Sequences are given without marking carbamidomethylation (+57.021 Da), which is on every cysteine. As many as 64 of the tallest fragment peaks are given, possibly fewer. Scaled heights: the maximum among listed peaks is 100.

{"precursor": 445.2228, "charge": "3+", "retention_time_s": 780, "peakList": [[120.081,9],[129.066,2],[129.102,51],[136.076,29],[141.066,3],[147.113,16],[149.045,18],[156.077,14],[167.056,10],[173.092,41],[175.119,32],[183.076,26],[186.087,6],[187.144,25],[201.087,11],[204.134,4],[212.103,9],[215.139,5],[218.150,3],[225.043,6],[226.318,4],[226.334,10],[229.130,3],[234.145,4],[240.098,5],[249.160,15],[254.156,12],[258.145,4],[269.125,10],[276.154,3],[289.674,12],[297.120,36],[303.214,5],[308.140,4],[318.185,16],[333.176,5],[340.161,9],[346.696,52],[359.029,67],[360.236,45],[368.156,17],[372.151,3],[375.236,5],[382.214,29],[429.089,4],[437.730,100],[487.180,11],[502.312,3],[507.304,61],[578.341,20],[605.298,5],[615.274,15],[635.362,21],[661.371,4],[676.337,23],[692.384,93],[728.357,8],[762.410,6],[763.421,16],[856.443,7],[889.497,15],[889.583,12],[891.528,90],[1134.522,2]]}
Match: AKGDAEEMAQRK
ID confidence: very likely, 90%
Modified residues: none
Molecular formula: C53H92N18O20S
Calculated monoisotopic mass: 1332.6456 Da
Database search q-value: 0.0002
From protein: Erythrocyte membrane protein band 4.1-like 2 (Epb41l2, A0A0G2K162)
Observed mass: 1332.647 Da
Residues whose order the peaks leave open: A1-K2, G3-M8, A9-Q10
Ions assigned: 129.10 -> y(1)-H2O, 147.11 -> y(1), 120.08 -> b(3)-H2O^2+, 303.21 -> y(2), 502.31 -> y(4), 1134.52 -> y(10)

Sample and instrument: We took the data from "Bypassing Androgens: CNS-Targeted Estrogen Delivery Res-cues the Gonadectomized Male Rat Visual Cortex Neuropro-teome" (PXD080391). Sample from Rattus norvegicus. Experimental condition: strain: Brown Norway; material: visual cortex; treatment: orchiectomy. For digestion, trypsin was used. Instrument | Orbitrap Exploris 480.